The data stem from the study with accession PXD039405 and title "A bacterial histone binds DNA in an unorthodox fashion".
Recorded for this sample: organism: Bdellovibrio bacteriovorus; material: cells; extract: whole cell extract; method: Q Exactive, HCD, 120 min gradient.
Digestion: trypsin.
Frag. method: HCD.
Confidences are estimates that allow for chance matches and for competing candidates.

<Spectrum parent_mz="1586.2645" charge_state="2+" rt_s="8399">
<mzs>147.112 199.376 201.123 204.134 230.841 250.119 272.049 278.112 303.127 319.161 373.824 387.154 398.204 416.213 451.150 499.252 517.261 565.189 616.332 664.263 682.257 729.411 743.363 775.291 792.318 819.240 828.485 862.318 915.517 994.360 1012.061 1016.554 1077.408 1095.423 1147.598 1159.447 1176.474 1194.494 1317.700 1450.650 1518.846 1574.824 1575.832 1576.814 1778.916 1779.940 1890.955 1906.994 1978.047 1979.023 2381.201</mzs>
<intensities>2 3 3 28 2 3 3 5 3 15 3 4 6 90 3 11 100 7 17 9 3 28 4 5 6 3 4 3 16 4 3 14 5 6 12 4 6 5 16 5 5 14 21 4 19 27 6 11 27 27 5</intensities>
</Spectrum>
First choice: NYDGDVQSDTVAQGFGSLGLMTSVLVTPDGK (prob. 99%)
Chemical formula: C136H215N35O50S; Calculated monoisotopic mass: 3170.5078 Da; Precursor mass error: +2.1 ppm; Share of listed intensity explained: 82%; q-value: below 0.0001; Order not fixed by the main ion series: N1-Y2, D3-D5, S8-D9, G14-F15, G16-L18, G19-L20
Ion assignments: {"y1+": 147.112, "y2+": 204.134, "y3+": 319.161, "y4+": 416.213, "y5+": 517.261, "y6+": 616.332, "y7+": 729.411, "y8+": 828.485, "y9+": 915.517, "y10+": 1016.554, "y11+": 1147.598, "y13+": 1317.700, "y16+": 1574.824, "y18+": 1778.916, "y19+": 1906.994, "y20+": 1978.047, "b2+": 278.112, "b5+": 565.189, "b6+": 664.263, "b7+": 792.318, "b9+": 994.360, "b10+": 1095.423, "b11+": 1194.494, "y4-H2O+": 398.204, "y5-H2O+": 499.252, "b7-NH3+": 775.291, "b8-NH3+": 862.318, "b10-H2O+": 1077.408, "b11-H2O+": 1176.474, "a2+": 250.119, "TV internal": 201.123, "y16+ isotope": 1575.832}